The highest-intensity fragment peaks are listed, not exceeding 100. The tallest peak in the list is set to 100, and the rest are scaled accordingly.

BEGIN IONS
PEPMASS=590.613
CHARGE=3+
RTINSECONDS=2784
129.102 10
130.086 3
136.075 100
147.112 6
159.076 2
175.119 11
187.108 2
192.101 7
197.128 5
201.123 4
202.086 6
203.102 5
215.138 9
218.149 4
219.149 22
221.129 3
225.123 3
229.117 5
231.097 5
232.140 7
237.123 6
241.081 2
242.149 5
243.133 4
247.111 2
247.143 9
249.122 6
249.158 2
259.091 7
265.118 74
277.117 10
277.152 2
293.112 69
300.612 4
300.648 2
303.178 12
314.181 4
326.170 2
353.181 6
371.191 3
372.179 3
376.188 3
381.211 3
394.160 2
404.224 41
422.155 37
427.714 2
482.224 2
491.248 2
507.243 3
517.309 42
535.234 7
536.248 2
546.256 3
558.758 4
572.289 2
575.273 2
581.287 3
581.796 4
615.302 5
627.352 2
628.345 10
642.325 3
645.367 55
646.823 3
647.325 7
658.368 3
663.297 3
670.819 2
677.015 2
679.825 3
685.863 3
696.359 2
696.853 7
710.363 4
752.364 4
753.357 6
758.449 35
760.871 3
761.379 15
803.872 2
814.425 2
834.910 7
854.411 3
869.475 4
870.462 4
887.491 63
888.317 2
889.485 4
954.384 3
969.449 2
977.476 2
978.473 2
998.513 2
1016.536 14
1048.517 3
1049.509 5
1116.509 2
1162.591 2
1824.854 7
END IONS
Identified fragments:
175.119 y1+ +R
303.178 y2+ +Q
854.411 y7+
427.714 y7++
969.449 y8+ +D
1116.509 y9+ +F
558.758 y9++
615.302 y10++ +I
679.825 y11++ +E
753.357 y12++ +F
803.872 y13++ +T
265.118 b2+ +YT
670.819 y11-H2O++
247.111 b2-H2O+
237.123 a2+
376.188 internal IFD
491.248 internal TFEI
136.075 imm. Y
Suggested sequence: YTFEIFDGKDNHQR
How sure: secure
Theoretical neutral mass: 1768.8169 Da; Intensity explained: 26%; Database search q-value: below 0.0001; Protein: Myomesin-2 (MYOM2, P54296); Protein positions: 1301-1314; Taxon: Homo sapiens; Stretches of unproven order: G8-H12
Likely also present: YEELQITAGR (2+), giving y2+ 232.140, b2+ 293.112, y4+ 404.224, b3+ 422.155, y5+ 517.309, b4+ 535.234, y6+ 645.367, b5+ 663.297, y7+ 758.449, y8+ 887.491, y9+ 1016.536

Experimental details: In terms of species, the sample is from Homo sapiens. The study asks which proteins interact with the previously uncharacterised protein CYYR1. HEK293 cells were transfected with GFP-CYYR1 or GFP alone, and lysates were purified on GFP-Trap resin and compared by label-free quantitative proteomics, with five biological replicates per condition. Experimental condition: strain: HEK293; material: cell lysate; extract: GFP-Trap affinity pull-down. The digesting enzyme was trypsin. Fragmentation was carried out by HCD, with Q Exactive HF-X as the instrument.